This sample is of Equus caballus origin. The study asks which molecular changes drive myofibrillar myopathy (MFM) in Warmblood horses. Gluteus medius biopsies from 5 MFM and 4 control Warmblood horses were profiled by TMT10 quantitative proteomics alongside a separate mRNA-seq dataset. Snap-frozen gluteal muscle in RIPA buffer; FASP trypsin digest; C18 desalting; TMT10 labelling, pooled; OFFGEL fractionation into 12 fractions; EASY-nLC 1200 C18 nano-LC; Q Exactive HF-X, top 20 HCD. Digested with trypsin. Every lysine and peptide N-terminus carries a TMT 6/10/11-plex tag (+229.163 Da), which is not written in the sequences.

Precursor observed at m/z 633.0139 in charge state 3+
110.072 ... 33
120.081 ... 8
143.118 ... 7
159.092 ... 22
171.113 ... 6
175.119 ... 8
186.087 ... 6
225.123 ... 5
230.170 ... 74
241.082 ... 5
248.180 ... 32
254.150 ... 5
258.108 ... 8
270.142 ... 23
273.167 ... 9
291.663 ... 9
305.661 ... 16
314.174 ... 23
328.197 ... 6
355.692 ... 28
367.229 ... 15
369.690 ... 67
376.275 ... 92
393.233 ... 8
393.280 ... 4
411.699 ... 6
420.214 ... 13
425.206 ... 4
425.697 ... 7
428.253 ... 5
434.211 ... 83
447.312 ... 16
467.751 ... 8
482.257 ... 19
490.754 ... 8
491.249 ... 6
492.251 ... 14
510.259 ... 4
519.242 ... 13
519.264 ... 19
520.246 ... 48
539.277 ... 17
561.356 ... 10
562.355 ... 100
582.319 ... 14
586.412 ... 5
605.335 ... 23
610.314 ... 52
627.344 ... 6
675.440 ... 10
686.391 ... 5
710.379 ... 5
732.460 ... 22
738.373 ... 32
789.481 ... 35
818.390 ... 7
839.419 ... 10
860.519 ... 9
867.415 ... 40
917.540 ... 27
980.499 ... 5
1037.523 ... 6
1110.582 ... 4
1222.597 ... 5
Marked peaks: 376.275 is y1, 562.355 is y2, 675.440 is y3, 732.460 is y4, 789.481 is y5, 860.519 is y6, 917.540 is y7, 367.229 is b1, 482.257 is b2, 539.277 is b3, 270.142 is b3++, 610.314 is b4, 305.661 is b4++, 738.373 is b5, 369.690 is b5++, 867.415 is b6, 434.211 is b6++, 980.499 is b7, 490.754 is b7++, 1037.523 is b8, 519.264 is b8++, 1222.597 is b11, 273.167 is y2-NH3++, 425.206 is b6-H2O++, 425.697 is b6-NH3++, 510.259 is b8-H2O++, 582.319 is a4, 710.379 is a5, 839.419 is a6, 627.344 is p-NH3+++, 143.118 is int. LG-CO, 171.113 is int. LG, 186.087 is int. GAG, 258.108 is int. QE, 110.072 is imm(H), 159.092 is imm(W), 230.170 is tag ion, 491.249 is b7++ 13C
Suggested sequence: HDGAQELGAGGLWK
Estimated confidence: firm, 99%
Mods: only the fixed ones | Elemental formula: C79[13C]8H135N21[15N]2O24 | Error: -3.2 ppm | Share of listed intensity explained: 74% | Bond coverage: 13 of 13 | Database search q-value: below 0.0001 | Protein's organism: Equus caballus | Precursor neutral mass: 1896.020 Da